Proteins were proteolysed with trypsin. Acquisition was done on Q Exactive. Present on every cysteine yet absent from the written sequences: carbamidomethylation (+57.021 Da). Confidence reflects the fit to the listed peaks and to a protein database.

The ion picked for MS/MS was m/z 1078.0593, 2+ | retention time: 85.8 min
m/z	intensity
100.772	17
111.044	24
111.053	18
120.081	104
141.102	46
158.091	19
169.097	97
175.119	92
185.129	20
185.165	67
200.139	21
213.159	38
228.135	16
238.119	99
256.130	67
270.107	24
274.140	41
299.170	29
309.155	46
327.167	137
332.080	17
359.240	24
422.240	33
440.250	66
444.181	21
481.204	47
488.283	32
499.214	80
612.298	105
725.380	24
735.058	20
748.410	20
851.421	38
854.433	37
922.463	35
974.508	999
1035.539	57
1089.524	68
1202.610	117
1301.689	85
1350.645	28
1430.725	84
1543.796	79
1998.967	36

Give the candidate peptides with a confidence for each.
GDPASALLEVLDPEQNIAFR [0.99]

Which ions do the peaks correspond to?
974.508	y8
327.167	PASA internal
1202.610	y10
612.298	b7
120.081	immonium F
238.119	PAS-H2O internal
169.097	PA internal
175.119	y1
1301.689	y11
1430.725	y12
499.214	b6
1543.796	y13
1089.524	y9
256.130	PAS internal
185.165	VL-CO internal
440.250	PASAL internal
481.204	b6-H2O
141.102	PA-CO internal
213.159	VL internal
854.433	b9
299.170	NIA internal
725.380	b8
270.107	b3
200.139	NI-CO internal
185.129	AL internal
748.410	y6
158.091	y1-NH3
228.135	NI internal

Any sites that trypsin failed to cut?
No site was missed.